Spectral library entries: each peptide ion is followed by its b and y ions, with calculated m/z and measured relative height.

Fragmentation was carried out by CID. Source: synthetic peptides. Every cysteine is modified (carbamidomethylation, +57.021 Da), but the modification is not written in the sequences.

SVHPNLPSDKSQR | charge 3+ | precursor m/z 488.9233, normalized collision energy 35
187.108(3) b2 / 259.656(5) y4^2+ / 324.167(24) b3 / 324.677(7) b6^2+ / 390.210(8) y3 /
409.212(7) y7^2+ / 421.219(34) b4 / 465.754(3) y8^2+ / 518.305(3) y4 / 522.775(3) y9^2+ /
571.302(100) y10^2+ / 633.331(3) y5 / 639.831(36) y11^2+ / 648.346(7) b6 / 720.363(2) y6 /
817.416(8) y7 / 947.458(3) b9

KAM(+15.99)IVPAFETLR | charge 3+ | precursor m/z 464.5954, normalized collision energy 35
175.119(5) y1 / 259.650(5) y4^2+ / 280.167(48) b5^2+ / 288.203(11) y2 / 328.694(38) b6^2+ /
333.184(63) y5^2+ / 347.175(2) b3 / 364.212(31) b7^2+ / 389.251(52) y3 / 417.229(99) y7^2+ /
437.746(60) b8^2+ / 460.259(4) b4 / 502.268(33) b9^2+ / 518.293(68) y4 / 523.306(4) y9^2+ /
552.792(12) b10^2+ / 559.327(100) b5 / 656.380(1) b6 / 665.362(34) y5 / 727.417(72) b7 /
736.399(8) y6 / 833.452(53) y7 / 874.486(6) b8

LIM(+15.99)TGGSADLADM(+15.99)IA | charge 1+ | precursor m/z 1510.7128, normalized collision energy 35
532.280(1) b5 / 536.238(1) y5 / 649.323(3) y6 / 676.333(2) b7 / 747.371(3) b8 /
764.349(3) y7 / 835.387(5) y8 / 862.398(16) b9 / 922.419(4) y9 / 975.482(16) b10 /
979.440(6) y10 / 1036.462(9) y11 / 1046.519(18) b11 / 1137.509(14) y12 / 1161.546(25) b12 /
1284.545(27) y13 / 1308.581(29) b13 / 1397.629(2) y14 / 1421.665(100) b14

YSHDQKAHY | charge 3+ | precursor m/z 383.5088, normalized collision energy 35
182.081(17) y1 / 251.103(8) b2 / 252.098(4) b4^2+ / 316.127(32) b5^2+ / 319.140(4) y2 /
323.669(100) y5^2+ / 390.177(4) y3 / 449.712(49) y7^2+ / 484.223(36) b8^2+ / 493.228(55) y8^2+ /
503.188(94) b4 / 518.272(4) y4

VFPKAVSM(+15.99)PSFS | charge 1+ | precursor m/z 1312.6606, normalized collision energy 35
437.203(6) y4 / 543.329(15) b5 / 584.238(2) y5 / 642.397(36) b6 / 671.271(4) y6 /
729.429(12) b7 / 770.339(2) y7 / 841.376(14) y8 / 876.465(84) b8 / 973.518(5) b9 /
1060.550(6) b10 / 1066.524(100) y10 / 1207.618(58) b11 / 1213.592(4) y11

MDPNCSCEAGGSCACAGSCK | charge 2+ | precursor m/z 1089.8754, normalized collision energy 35
451.197(2) y4 / 522.234(2) y5 / 618.201(2) b5 / 682.265(5) y6 / 705.233(2) b6 /
753.302(4) y7 / 861.294(1) y16^2+ / 865.264(3) b7 / 913.332(6) y8 / 966.842(100) y18^2+ /
994.306(4) b8 / 1000.365(4) y9 / 1024.355(3) y19^2+ / 1057.386(9) y10 / 1065.343(10) b9 /
1114.407(18) y11 / 1122.365(3) b10 / 1179.386(3) b11 / 1185.445(10) y12 / 1266.418(2) b12 /
1314.487(5) y13 / 1426.449(2) b13 / 1474.518(5) y14 / 1497.486(4) b14 / 1561.550(5) y15 /
1657.517(3) b15 / 1721.580(3) y16 / 1728.554(2) b16

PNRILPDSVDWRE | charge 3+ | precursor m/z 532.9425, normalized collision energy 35
241.148(2) b4^2+ / 245.624(4) y3^2+ / 297.690(21) b5^2+ / 303.138(2) y4^2+ / 304.162(4) y2 /
346.216(8) b6^2+ / 352.672(4) y5^2+ / 368.204(4) b3 / 396.188(4) y6^2+ / 403.730(33) b7^2+ /
447.246(17) b8^2+ / 453.701(6) y7^2+ / 481.288(17) b4 / 490.241(69) y3 / 496.780(33) b9^2+ /
502.228(75) y8^2+ / 554.293(27) b10^2+ / 558.770(6) y9^2+ / 594.372(77) b5 / 605.268(100) y4 /
647.333(4) b11^2+ / 691.425(23) b6 / 693.362(6) y11^2+ / 704.336(17) y5 / 725.383(27) b12^2+ /
750.384(8) y12^2+ / 791.368(21) y6 / 806.452(10) b7 / 893.484(10) b8 / 906.395(6) y7 /
1003.448(12) y8

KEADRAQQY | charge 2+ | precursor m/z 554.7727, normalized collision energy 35
182.081(2) y1 / 222.608(9) b4^2+ / 258.145(7) b2 / 300.659(2) b5^2+ / 310.140(18) y2 /
333.172(4) y5^2+ / 336.177(2) b6^2+ / 400.206(10) b7^2+ / 426.204(8) y7^2+ / 438.198(15) y3 /
444.209(39) b4 / 464.236(84) b8^2+ / 509.235(14) y4 / 600.310(7) b5 / 665.337(39) y5 /
671.347(22) b6 / 780.363(21) y6 / 799.406(43) b7 / 851.401(60) y7 / 927.464(2) b8 /
980.443(100) y8

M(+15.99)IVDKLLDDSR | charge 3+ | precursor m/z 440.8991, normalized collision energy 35
261.127(11) b2 / 262.151(31) y2 / 303.148(4) y5^2+ / 358.704(2) b6^2+ / 359.690(2) y6^2+ /
360.195(9) b3 / 377.178(11) y3 / 415.246(7) b7^2+ / 423.738(9) y7^2+ / 472.760(9) b8^2+ /
481.251(20) y8^2+ / 492.205(36) y4 / 530.785(100) y9^2+ / 587.327(13) y10^2+ / 603.317(7) b5 /
605.289(13) y5 / 716.401(9) b6 / 718.373(4) y6

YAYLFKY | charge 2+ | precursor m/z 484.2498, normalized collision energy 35
182.081(15) y1 / 235.108(39) b2 / 310.176(8) y2 / 367.200(9) y5^2+ / 393.713(4) b6^2+ /
398.171(24) b3 / 457.245(31) y3 / 511.255(12) b4 / 570.329(32) y4 / 658.324(17) b5 /
733.392(100) y5 / 786.419(21) b6 / 804.429(8) y6